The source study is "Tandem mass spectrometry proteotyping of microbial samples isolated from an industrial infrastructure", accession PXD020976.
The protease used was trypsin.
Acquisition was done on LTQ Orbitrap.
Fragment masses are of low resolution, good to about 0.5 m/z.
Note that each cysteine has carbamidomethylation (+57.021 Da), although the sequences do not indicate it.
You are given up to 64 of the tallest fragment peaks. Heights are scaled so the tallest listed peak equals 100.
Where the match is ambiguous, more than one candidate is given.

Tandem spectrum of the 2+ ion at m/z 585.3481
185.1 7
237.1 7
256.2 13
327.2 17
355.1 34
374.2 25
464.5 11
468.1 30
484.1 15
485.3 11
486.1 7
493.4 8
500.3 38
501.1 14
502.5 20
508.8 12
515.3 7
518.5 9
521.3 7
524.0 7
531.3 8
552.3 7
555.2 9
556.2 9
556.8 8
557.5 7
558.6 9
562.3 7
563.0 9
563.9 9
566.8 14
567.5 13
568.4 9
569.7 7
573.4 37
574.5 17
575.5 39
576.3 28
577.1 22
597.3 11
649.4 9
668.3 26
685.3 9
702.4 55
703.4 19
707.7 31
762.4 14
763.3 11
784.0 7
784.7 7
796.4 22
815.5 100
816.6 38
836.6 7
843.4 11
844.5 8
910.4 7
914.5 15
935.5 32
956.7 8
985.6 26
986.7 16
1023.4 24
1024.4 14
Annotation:
374.2  y3 +NIK
502.5  y4 +Q
573.4  y5 +A
702.4  y6 +E
815.5  y7 +I
914.5  y8 +V
985.6  y9 +A
493.4  y9^2
185.1  b2 +IA
256.2  b3 +A
355.1  b4 +V
468.1  b5 +I
597.3  b6 +E
668.3  b7 +A
796.4  b8 +Q
910.4  b9 +N
1023.4  b10 +I
485.3  y4-NH3
685.3  y6-NH3
327.2  a4
574.5  y5 iso1
703.4  y6 iso1
816.6  y7 iso1
986.7  y9 iso1
1024.4  b10 iso1
Possible sequences:
1. IAAVIEAQNIK, probability 99%
Molecular formula: C52H92N14O16
Calculated mass: 1168.6816 Da
Precursor mass error: +0.1 ppm
Share of listed intensity explained: 55%